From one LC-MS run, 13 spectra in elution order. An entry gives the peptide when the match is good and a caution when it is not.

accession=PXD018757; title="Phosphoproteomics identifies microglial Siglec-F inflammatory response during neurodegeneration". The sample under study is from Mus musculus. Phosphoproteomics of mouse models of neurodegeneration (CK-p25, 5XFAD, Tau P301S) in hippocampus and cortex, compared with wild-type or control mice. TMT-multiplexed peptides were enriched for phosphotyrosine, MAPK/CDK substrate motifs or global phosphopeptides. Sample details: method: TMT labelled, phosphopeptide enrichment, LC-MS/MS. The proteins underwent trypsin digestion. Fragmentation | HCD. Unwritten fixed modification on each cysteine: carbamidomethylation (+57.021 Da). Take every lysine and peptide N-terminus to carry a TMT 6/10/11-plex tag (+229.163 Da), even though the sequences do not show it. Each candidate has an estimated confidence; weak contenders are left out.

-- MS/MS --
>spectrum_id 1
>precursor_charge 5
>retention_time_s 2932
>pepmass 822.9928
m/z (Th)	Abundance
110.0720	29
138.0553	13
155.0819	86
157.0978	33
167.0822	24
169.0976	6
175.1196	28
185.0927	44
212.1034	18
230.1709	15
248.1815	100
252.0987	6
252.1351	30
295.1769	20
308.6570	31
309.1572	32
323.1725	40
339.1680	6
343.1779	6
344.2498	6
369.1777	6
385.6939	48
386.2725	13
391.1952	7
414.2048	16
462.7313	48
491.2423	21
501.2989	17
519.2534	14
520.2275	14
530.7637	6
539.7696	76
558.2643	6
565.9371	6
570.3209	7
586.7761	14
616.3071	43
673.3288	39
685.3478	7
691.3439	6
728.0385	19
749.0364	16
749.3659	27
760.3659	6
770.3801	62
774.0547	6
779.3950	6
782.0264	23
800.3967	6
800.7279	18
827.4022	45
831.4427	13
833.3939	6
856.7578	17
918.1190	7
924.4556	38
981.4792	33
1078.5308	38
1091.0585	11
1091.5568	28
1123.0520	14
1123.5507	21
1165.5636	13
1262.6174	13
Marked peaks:
int PG 155.0819
y12^2 539.7696
y8 770.3801
y8^2 385.6939
y10^2 462.7313
y9 827.4022
int PS 185.0927
y6 616.3071
int PGPA 323.1725
y7 673.3288
y10 924.4556
y12 1078.5308
int PS-CO 157.0978
y11 981.4792
int PGPG 309.1572
y6^2 308.6570
int PGP 252.1351
immonium H 110.0720
y1 175.1196
int PS-H2O 167.0822
y11^2 491.2423
int NP 212.1034
y9^2 414.2048
intact tag 230.1709
y5 519.2534
int PGGHGN 520.2275
y13 1165.5636
y14 1262.6174
y3 391.1952
b12^3 565.9371
y12-H2O^2 530.7637
int PSPG 339.1680
int PA 169.0976
int PSPS 369.1777
Possible sequences:
#1 MRRDSDM[+15.9949]ASHIQQPGGHGNPGPAPSPSPGPGPGPGASER plus a sodium ion in place of a proton (+21.982 Da), site not determined (unlikely, 25%)
#2 M[+15.9949]RRDSDMASHIQQPGGHGNPGPAPSPSPGPGPGPGASER, carrying a sodium ion in place of a proton (+21.982 Da) at an undetermined site (unlikely, 15%)
#3 other (possible, 60%)
The peaks do not settle the modification site.

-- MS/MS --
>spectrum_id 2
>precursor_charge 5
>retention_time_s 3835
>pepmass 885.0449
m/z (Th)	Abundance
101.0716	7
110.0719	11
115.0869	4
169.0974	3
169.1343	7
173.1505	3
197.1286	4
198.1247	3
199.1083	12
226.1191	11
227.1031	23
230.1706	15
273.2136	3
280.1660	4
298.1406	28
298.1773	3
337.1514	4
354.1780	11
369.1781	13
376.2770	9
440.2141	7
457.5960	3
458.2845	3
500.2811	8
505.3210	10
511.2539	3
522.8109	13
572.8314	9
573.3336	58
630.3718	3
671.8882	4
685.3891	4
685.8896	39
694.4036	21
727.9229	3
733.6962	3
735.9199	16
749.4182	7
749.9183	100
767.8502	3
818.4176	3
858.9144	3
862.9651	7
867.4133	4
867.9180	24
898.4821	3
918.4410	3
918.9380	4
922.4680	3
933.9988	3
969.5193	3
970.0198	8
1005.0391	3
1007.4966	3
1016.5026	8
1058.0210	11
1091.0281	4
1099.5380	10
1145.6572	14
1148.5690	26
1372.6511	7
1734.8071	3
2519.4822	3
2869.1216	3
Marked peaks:
b9^2 749.9183
b6^2 573.3336
b8^2 685.8896
int PEA 298.1406
y8 1148.5690
y14^2 867.9180
int PE 227.1031
intact tag 230.1706
b6 1145.6572
int PEAA 369.1781
b5^2 522.8109
int TP 199.1083
y18-H2O^2 1058.0210
immonium H 110.0719
int PQ 226.1191
int PQQ 354.1780
y2 505.3210
y1 376.2770
y17^2 1016.5026
b11^2 862.9651
immonium Q 101.0716
int PEAAA 440.2141
y10 1372.6511
int PV-CO 169.1343
int PV 197.1286
int TPV-H2O 280.1660
y15^2 iso1 918.9380
b12^2 898.4821
int TPV 298.1773
int PEAAAA 511.2539
y14-H2O^2 858.9144
b13^2 933.9988
y14 1734.8071
int PA 169.0974
b14^2 969.5193
b15^2 1005.0391
int PQ-CO 198.1247
y15^2 918.4410
y17-H2O^2 1007.4966
b4^2 458.2845
y6 922.4680
Possible sequences:
#1 KAQEETPQQPEAAAAVT[+79.9663]TPVTPAGHSHPETN[+0.9840]SNEK (possible, 45%)
#2 KAQEETPQQPEAAAAVT[+79.9663]TPVTPAGHSHPETNSN[+0.9840]EK (possible, 45%)
Taxon: Mus musculus

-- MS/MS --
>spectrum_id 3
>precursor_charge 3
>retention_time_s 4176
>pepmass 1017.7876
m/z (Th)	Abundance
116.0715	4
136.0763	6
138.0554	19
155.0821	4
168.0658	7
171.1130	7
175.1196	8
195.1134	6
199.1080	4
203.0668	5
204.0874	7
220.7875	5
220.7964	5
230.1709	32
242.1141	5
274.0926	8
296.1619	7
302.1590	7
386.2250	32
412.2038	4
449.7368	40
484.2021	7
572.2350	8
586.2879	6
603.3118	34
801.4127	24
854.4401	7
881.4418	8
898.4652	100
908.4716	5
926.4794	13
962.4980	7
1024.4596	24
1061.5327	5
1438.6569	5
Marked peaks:
y8 898.4652
y8^2 449.7368
y5 603.3118
b2-H3PO4 386.2250
intact tag 230.1709
y7 801.4127
b8-H2O 1024.4596
y8-NH3 881.4418
y1 175.1196
b2 484.2021
int PPT 296.1619
int PT-CO 171.1130
y5^2 302.1590
immonium Y 136.0763
y5-NH3 586.2879
int PP 195.1134
int SPG 242.1141
int DS 203.0668
y9 1061.5327
int PG 155.0821
int PT 199.1080
Possible sequences:
#1 SS[+79.9663]PSSSLSPGSGGTDSDSSYPPTPTTER selected as M+1 (possible, 45%)
#2 S[+79.9663]SPSSSLSPGSGGTDSDSSYPPTPTTER selected as M+1 (unlikely, 10%)
#3 other (possible, 45%)
The peaks do not settle the modification site.

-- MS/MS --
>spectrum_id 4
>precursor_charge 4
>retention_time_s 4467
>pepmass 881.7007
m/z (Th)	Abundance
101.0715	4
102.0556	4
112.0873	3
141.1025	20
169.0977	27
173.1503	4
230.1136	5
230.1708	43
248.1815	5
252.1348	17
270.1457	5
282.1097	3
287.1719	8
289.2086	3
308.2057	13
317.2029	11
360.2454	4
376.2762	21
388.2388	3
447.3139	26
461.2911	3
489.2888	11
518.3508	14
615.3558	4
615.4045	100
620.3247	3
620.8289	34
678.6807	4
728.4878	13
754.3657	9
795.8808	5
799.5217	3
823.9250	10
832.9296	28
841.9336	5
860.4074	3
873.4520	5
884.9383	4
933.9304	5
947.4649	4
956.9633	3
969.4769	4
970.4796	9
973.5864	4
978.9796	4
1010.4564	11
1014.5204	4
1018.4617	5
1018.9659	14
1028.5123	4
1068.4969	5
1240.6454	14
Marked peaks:
y4 615.4045
intact tag 230.1708
b11-H3PO4^2 620.8289
int PA 169.0977
y2 447.3139
y1 376.2762
int PA-CO 141.1025
int ATP-H2O 252.1348
b18-H2O^2 iso1 1018.9659
y3 518.3508
b11-H3PO4 1240.6454
y4^2 308.2057
y5 728.4878
b3 489.2888
b1 317.2029
b7 873.4520
b18-H2O^2 1018.4617
b14-NH3^2 795.8808
b19-NH3^2 1068.4969
int ATP 270.1457
int TQ 230.1136
a2 360.2454
immonium E 102.0556
y8 973.5864
immonium Q 101.0715
a1 289.2086
a3 461.2911
y6 799.5217
b2 388.2388
immonium R-NH3 112.0873
Possible sequences:
#1 SATPATDGRAT[+79.9663]PATEESTVPATQSSALPAAK selected as M+1 (likely, 80%)
#2 other (unlikely, 20%)

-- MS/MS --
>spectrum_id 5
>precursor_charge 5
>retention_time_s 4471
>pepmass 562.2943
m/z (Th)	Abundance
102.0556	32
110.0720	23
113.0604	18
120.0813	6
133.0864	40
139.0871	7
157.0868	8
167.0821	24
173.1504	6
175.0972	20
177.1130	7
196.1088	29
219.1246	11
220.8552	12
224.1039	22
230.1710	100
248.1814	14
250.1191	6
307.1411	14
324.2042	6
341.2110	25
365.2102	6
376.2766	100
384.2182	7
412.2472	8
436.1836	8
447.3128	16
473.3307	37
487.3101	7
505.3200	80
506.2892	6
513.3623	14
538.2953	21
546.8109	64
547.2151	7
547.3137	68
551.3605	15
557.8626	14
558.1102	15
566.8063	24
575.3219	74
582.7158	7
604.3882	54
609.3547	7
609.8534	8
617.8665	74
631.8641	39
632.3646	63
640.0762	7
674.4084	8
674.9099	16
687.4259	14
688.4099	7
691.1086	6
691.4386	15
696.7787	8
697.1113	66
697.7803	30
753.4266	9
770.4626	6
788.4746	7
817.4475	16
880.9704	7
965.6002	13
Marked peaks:
y1 376.2766
intact tag 230.1710
y2 505.3200
b9^2 575.3219
b8^2 iso1 547.3137
b8^2 546.8109
b10^2 iso1 632.3646
y3 604.3882
b10^2 631.8641
immonium E 102.0556
b9-NH3^2 566.8063
b8-NH3^2 538.2953
b13^2 817.4475
y4-CH4SO 687.4259
y2-H2O 487.3101
b11^2 688.4099
y5-CH4SO 788.4746
Possible sequences:
#1 RRPGPSPDGLLEEGS[+79.9663]PTM[+15.9949]VEK selected as M+1 (likely, 75%)
#2 RRPGPSPDGLLEEGSPT[+79.9663]M[+15.9949]VEK selected as M+1 (unlikely, 15%)
The peaks do not settle the modification site.
Taxon: Mus musculus

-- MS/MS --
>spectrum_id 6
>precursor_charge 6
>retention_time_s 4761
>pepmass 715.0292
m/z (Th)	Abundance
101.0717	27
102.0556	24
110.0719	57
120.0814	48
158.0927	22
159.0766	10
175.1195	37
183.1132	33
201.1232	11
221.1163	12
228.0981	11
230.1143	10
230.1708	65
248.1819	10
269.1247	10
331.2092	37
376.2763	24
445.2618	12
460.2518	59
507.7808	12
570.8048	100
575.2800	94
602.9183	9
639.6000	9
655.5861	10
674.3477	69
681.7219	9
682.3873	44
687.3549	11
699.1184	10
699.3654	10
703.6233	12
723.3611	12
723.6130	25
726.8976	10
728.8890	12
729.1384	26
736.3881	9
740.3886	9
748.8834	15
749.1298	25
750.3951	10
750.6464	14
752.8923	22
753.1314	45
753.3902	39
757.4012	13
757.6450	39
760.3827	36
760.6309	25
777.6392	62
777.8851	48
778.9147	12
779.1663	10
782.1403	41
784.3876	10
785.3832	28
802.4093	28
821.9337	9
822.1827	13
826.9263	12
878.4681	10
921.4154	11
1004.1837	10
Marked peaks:
b11-H3PO4^2 570.8048
y5 575.2800
y6 674.3477
intact tag 230.1708
y4 460.2518
immonium H 110.0719
immonium F 120.0814
y3 331.2092
y1 175.1195
y7-NH3 785.3832
y7 802.4093
immonium Q 101.0717
immonium E 102.0556
y1-NH3 158.0927
b7 757.4012
b3 445.2618
b9^2 507.7808
Possible sequences:
#1 GGTPAGSTRGS[+79.9663]PTRPNPPVRNLHQSGFSLSGTQVDEGVR selected as M+2 (possible, 45%)
#2 GGTPAGSTRGS[+79.9663]PTRPNPPVRN[+0.9840]LHQSGFSLSGTQVDEGVR selected as M+1 (unlikely, 15%)
#3 GGTPAGSTRGS[+79.9663]PTRPN[+0.9840]PPVRNLHQSGFSLSGTQVDEGVR selected as M+1 (unlikely, 10%)
#4 other (unlikely, 30%)
A deamidated peptide is hard to tell from a heavier isotope of the unmodified one.

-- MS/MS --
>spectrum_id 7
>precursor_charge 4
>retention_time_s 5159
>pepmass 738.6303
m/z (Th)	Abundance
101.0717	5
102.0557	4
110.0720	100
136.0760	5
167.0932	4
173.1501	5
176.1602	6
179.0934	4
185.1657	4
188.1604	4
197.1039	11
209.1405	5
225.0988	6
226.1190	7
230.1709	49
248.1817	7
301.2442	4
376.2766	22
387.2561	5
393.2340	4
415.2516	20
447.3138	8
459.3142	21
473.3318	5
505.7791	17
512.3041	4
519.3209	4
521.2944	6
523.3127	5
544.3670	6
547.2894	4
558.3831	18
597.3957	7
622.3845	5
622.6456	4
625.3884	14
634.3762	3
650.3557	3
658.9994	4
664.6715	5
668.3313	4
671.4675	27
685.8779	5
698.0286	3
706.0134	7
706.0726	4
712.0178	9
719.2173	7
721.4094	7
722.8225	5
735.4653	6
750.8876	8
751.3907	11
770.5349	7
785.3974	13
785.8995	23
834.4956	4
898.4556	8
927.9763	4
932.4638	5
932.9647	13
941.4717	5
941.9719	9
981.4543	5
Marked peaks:
immonium H 110.0720
intact tag 230.1709
y4-CH4SO 671.4675
b11-H3PO4^2 iso1 785.8995
y1 376.2766
y2-CH4SO 459.3142
y3-CH4SO 558.3831
b11-H3PO4^2 785.3974
b10^2 iso1 751.3907
b14-H3PO4^2 iso1 941.9719
b10^2 750.8876
y5-CH4SO 770.5349
b4 721.4094
b2 521.2944
y4 735.4653
y3 622.3845
immonium Q 101.0717
b14-H2O^2 981.4543
immonium Y 136.0760
y2 523.3127
b14-H3PO4^2 941.4717
b1 393.2340
immonium E 102.0557
b5 834.4956
b3 634.3762
Possible sequences:
#1 YQLSIHEREDS[+79.9663]PQSHVLVM[+15.9949]K selected as M+1 (confident, 98%)
Calculated monoisotopic mass: 2949.4825 Da
Taxon: Mus musculus

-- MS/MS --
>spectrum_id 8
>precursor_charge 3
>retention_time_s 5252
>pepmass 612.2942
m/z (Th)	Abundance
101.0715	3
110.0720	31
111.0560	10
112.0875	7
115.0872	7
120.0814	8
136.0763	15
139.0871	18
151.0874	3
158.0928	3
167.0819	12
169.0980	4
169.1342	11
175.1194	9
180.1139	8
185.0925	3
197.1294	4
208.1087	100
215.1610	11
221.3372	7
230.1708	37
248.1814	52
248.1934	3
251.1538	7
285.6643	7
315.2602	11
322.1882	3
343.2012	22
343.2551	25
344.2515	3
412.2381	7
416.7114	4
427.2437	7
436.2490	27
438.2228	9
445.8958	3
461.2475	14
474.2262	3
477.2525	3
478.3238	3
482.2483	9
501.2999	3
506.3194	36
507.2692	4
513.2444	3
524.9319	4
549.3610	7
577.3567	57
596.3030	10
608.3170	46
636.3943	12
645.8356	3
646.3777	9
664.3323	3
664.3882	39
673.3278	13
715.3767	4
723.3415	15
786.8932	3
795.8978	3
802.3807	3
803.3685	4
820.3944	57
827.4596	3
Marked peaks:
b3 577.3567
y7 820.3944
y5 608.3170
b4 664.3882
intact tag 230.1708
b2 506.3194
b1 343.2551
y6 723.3415
immonium Y 136.0763
a4 636.3943
a1 315.2602
b4-H2O 646.3777
immonium F 120.0814
a3 549.3610
immonium R-NH3 112.0875
y4 507.2692
y7-NH3 803.3685
y7-H2O 802.3807
immonium Q 101.0715
y2 322.1882
a2 478.3238
Possible sequences:
#1 IYASSS[+79.9663]PPDTGQRF (probable, 90%)
#2 IYASS[+79.9663]SPPDTGQRF (unlikely, 10%)
The peaks do not settle the modification site.
Calculated monoisotopic mass: 1833.8501 Da
Precursor mass error: +5.8 ppm
Taxon: Mus musculus

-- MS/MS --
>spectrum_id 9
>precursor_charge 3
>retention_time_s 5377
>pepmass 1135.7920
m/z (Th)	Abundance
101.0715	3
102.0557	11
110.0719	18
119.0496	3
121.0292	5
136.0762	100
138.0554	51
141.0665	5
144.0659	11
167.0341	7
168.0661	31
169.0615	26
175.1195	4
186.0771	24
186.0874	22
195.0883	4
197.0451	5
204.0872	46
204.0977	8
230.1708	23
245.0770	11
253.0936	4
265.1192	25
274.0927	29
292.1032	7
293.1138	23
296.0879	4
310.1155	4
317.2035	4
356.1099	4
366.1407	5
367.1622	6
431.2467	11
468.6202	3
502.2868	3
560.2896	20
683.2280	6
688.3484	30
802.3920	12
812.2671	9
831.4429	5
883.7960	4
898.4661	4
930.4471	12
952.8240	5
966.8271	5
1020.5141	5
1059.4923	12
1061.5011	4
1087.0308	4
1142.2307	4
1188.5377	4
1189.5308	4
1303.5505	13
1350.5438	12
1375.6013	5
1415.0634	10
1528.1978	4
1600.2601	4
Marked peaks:
immonium Y 136.0762
b4 688.3484
intact tag 230.1708
b3 560.2896
immonium H 110.0719
b5 802.3920
b6 930.4471
b7 1059.4923
immonium E 102.0557
b2 431.2467
int GHD 310.1155
b8 iso1 1189.5308
b8 1188.5377
b1 317.2035
immonium Q 101.0715
Possible sequences:
#1 SNEQNQEEDAQS[+79.9663]DVTEGHDEEDEIYEG (possible, 40%)
#2 SNEQNQEEDAQSDVT[+79.9663]EGHDEEDEIYEG (unlikely, 35%)
#3 SNEQNQEEDAQSDVTEGHDEEDEIY[+79.9663]EG (unlikely, 15%)
The peaks do not settle the modification site.
Taxon: Mus musculus

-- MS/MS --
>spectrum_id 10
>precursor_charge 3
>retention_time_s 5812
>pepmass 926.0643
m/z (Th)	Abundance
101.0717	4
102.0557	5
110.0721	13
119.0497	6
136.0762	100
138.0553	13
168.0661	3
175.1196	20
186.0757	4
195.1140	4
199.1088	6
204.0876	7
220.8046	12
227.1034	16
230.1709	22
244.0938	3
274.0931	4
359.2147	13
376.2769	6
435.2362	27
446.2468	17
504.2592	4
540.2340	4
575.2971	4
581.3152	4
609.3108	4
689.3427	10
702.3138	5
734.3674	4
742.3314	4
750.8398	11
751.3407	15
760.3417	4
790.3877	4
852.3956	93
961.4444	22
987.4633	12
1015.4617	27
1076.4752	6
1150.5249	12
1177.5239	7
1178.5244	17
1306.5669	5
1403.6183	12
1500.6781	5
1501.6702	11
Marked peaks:
immonium Y 136.0762
b5 852.3956
b6 1015.4617
y3 435.2362
y10-H2O 961.4444
intact tag 230.1709
y1 175.1196
b7 1178.5244
b2 446.2468
int PE 227.1034
y15-H3PO4^2 iso1 751.3407
b1 359.2147
y14-H3PO4 1403.6183
a6 987.4633
a7 1150.5249
y15-H3PO4^2 750.8398
b10 1501.6702
y7-H2O 689.3427
y12-H3PO4 1177.5239
y11-H2O 1076.4752
int PE-CO 199.1088
immonium E 102.0557
y14-H3PO4^2 702.3138
y15-H3PO4 1500.6781
y13-H3PO4 1306.5669
b3 609.3108
immonium Q 101.0717
y5-H2O 575.2971
int PP 195.1140
y8-H2O 790.3877
a3 581.3152
y4-H2O 504.2592
int QD 244.0938
Possible sequences:
#1 ESYQDYYPPET[+79.9663]N[+0.9840]GNTGGASPYR (likely, 65%)
#2 ESYQDYYPPETNGNTGGAS[+79.9663]PYR selected as M+1 (unlikely, 15%)
#3 ESYQDYYPPET[+79.9663]NGN[+0.9840]TGGASPYR (unlikely, 10%)
Taxon: Mus musculus

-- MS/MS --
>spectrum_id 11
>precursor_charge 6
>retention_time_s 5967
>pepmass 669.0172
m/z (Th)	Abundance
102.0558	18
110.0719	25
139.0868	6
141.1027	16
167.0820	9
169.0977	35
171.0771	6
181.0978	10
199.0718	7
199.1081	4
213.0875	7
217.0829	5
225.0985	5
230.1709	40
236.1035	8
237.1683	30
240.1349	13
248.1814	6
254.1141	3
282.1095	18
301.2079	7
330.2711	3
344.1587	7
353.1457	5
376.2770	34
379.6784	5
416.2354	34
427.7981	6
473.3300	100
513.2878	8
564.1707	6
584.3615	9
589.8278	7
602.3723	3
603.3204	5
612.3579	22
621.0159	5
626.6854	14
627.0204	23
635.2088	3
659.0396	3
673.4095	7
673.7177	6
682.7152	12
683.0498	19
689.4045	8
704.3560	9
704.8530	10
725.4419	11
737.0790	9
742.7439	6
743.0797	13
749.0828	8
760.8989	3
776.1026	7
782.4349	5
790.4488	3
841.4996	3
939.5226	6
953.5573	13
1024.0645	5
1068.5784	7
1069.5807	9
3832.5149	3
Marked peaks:
y2 473.3300
intact tag 230.1709
y1 376.2770
y2^2 237.1683
immonium E 102.0558
y3-H2O 584.3615
b8 iso1 1069.5807
b1 301.2079
b8 1068.5784
y5 790.4488
y3 602.3723
Possible sequences:
#1 AEGIPELQ[+0.9840]AS[+79.9663]EKGNPVNSTRVDTGATGSTEPK (unlikely, 15%)
#2 AEGIPELQAS[+79.9663]EKGNPVNSTRVDTGATGSTEPK selected as M+1 (unlikely, 10%)
#3 AEGIPELQASEKGNPVNS[+79.9663]TRVDTGATGSTEPK selected as M+1 (unlikely, 10%)
#4 AEGIPELQASEKGNPVNSTRVDTGAT[+79.9663]GSTEPK selected as M+1 (unlikely, 5%)
#5 other (possible, 60%)

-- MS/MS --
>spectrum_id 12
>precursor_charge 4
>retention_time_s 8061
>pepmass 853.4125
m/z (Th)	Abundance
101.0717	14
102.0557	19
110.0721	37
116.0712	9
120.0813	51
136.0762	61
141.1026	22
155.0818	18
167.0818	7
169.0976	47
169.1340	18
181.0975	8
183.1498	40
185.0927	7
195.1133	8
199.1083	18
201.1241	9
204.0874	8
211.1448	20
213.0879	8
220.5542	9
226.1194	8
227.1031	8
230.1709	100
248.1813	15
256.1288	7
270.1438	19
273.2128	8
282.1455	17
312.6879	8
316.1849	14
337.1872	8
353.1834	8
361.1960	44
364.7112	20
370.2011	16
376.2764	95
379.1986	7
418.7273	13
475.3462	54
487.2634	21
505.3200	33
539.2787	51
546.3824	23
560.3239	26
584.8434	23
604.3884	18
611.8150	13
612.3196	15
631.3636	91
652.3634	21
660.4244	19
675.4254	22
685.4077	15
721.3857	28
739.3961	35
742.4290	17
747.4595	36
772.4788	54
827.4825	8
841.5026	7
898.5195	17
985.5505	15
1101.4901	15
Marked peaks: no assignments
Possible sequences: none found

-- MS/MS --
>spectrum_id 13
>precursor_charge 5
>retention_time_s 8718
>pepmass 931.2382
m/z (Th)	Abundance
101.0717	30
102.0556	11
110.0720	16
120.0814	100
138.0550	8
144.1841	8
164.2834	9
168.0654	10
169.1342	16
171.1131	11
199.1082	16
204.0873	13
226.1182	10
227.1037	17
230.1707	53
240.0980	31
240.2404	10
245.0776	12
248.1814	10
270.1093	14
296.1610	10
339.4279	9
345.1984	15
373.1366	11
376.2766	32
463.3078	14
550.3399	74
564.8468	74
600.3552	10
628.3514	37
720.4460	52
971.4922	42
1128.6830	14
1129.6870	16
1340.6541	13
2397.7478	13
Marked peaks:
immonium F 120.0814
y3 550.3399
y9^2 564.8468
intact tag 230.1707
y5 720.4460
b7 971.4922
b4 628.3514
y1 376.2766
immonium Q 101.0717
int PT 199.1082
y9 iso1 1129.6870
b1 345.1984
int PGD 270.1093
y9 1128.6830
y2 463.3078
b11-H3PO4 1340.6541
int DE 245.0776
int QDE 373.1366
int LG 171.1131
immonium E 102.0556
a4 600.3552
int PPT 296.1610
int QP 226.1182
Possible sequences:
#1 DPSVLDDTAS[+79.9663]QPGDSDEAFDFFEQQDEVQPPTLGLSSK selected as M+2 (unlikely, 30%)
#2 DPSVLDDT[+79.9663]ASQPGDSDEAFDFFEQQDEVQPPTLGLSSK selected as M+2 (unlikely, 15%)
#3 DPSVLDDTASQPGDS[+79.9663]DEAFDFFEQQDEVQPPTLGLSSK selected as M+2 (unlikely, 10%)
#4 other (possible, 45%)
The peaks do not settle the modification site.